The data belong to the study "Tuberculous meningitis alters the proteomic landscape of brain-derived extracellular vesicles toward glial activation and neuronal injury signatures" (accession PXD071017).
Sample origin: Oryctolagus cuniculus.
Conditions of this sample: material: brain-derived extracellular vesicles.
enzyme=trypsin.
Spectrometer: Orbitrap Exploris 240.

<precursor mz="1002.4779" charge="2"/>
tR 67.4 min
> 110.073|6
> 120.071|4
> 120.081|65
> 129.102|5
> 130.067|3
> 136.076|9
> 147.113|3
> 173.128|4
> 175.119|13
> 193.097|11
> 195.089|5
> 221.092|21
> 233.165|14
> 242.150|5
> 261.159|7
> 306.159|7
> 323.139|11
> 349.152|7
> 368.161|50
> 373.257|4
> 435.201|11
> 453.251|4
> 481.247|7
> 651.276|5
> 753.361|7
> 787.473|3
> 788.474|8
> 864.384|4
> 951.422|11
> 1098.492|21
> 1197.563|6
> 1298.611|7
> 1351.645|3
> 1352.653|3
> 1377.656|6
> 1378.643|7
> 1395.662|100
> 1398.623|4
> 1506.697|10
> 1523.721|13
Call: GYFIQPTVFSNVTDEMR (confidence 0.99)
Modifications: none
Calculated monoisotopic mass: 2002.9459 Da
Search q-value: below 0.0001
Stretches of unproven order: G1-Y2, N11-V12, T13-D14
Fragment assignments:
m/z 1395.662: y12
m/z 120.081: immonium F
m/z 368.161: b3
m/z 221.092: b2
m/z 1098.492: y9
m/z 233.165: int FI-CO
m/z 1523.721: y13
m/z 175.119: y1
m/z 951.422: y8
m/z 193.097: a2
m/z 435.201: y3
m/z 1506.697: y13-NH3
m/z 136.076: immonium Y
m/z 1298.611: y11
m/z 349.152: int FSN
m/z 753.361: y13-H2O^2
m/z 306.159: y2
m/z 261.159: int FI
m/z 481.247: b4
m/z 1378.643: y12-NH3
m/z 1377.656: y12-H2O
m/z 1197.563: y10
m/z 242.150: int IQ
m/z 651.276: y5
m/z 453.251: a4
m/z 864.384: y7